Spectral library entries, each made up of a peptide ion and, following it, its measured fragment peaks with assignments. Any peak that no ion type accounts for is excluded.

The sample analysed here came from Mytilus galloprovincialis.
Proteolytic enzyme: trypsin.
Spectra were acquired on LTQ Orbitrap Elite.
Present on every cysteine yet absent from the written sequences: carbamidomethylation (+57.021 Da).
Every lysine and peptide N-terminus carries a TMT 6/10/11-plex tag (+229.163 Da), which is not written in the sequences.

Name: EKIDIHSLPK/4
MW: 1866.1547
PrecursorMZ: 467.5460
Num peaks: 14
110.07 91 imm. H
225.10 3 internal HS
230.17 22 intact tag
237.17 2 y2++
251.15 2 internal IH
338.18 1 internal IHS
376.28 39 y1
473.33 100 y2
529.34 5 b5++
586.41 4 y3
655.44 1 y4-H2O
673.44 9 y4
944.58 27 b4
1057.66 1 b5
Est. probability: 99%